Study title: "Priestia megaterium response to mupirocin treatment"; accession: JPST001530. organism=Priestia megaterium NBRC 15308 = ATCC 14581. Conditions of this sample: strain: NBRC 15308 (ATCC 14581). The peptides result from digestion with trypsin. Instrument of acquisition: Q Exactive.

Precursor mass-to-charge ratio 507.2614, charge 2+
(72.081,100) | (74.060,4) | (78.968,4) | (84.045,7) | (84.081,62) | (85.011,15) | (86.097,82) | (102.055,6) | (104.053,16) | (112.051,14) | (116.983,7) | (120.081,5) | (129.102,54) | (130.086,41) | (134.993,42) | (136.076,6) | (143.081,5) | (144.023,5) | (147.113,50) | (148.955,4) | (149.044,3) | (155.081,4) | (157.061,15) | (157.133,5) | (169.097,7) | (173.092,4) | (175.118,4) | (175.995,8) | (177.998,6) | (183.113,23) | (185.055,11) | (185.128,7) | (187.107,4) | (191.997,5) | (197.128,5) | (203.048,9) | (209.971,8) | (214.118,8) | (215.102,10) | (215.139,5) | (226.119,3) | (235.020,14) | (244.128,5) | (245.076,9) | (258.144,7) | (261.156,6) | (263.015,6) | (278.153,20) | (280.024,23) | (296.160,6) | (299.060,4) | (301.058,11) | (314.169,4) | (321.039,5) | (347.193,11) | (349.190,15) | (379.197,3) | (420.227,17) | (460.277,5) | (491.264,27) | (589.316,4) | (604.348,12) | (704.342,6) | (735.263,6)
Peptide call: (pyro)-QVVDEIAEK
Est. probability: 98%
Elemental formula: C44H72N10O17
Precursor error: +0.5 ppm
Bonds covered: 5 of 8
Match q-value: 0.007
Organism: Priestia megaterium
Marked peaks:
ion	m/z
immonium V	72.08
immonium L/I	86.10
immonium K-NH3	84.08
y1-H2O	129.10
y1	147.11
y1-NH3	130.09
a2	183.11
y3	347.19
a1	84.05
y2-H2O	258.14
immonium E	102.06
y6	704.34
y4	460.28
internal VVD	314.17
y5	589.32